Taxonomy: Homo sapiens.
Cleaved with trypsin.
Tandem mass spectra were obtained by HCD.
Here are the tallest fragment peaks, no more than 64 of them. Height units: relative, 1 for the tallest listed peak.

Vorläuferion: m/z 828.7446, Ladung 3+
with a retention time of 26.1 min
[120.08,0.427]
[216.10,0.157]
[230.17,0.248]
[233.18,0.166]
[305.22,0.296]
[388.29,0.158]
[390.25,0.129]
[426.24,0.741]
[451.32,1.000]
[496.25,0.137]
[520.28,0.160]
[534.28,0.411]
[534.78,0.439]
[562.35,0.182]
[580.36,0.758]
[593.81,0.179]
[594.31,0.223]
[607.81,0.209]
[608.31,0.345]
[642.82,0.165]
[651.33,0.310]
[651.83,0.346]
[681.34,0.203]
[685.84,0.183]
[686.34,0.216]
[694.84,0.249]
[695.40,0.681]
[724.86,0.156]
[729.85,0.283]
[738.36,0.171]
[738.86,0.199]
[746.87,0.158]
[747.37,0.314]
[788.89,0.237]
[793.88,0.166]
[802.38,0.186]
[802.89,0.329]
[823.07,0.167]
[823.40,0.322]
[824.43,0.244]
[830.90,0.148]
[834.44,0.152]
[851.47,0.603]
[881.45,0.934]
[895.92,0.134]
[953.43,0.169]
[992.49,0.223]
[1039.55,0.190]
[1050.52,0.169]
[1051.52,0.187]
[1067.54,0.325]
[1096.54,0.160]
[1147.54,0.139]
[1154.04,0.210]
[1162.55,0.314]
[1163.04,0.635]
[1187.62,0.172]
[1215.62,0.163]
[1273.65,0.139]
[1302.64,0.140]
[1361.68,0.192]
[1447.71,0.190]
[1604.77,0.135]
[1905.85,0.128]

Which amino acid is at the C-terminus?
Lysine, written K.

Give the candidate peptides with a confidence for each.
* [+304.2071]-RFQDSEFSSSQGEDEK[+304.2071]	firm

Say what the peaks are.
[(120.08, "F immonium"), (216.10, "internal SQ"), (305.22, "intact tag"), (426.24, "b4^2"), (451.32, "y1"), (496.25, "y6-H2O^2"), (534.28, "b6^2"), (534.78, "b6^2 M+1"), (562.35, "y2-H2O"), (580.36, "y2"), (607.81, "b7^2"), (651.33, "b8^2"), (651.83, "b8^2 M+1"), (685.84, "b9-H2O^2"), (686.34, "b9-H2O^2 M+1"), (694.84, "b9^2"), (738.36, "b10^2"), (738.86, "b10^2 M+1"), (802.38, "b11^2"), (802.89, "b11^2 M+1"), (823.07, "prec-NH3^3"), (823.40, "prec-NH3^3 M+1"), (824.43, "y4"), (830.90, "b12^2"), (834.44, "b4-NH3"), (851.47, "b4"), (881.45, "y5"), (992.49, "y6-NH3"), (1039.55, "a6"), (1050.52, "b6-NH3"), (1051.52, "b6-NH3 M+1"), (1067.54, "b6"), (1096.54, "y7")]

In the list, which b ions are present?
b4, b6, b7, b8, b9, b10, b11 and b12.

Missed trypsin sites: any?
n = 1; after R1.

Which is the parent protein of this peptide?
Soluble lamin-associated protein of 75 kDa (FAM169A, Q9Y6X4), residues 341 to 356.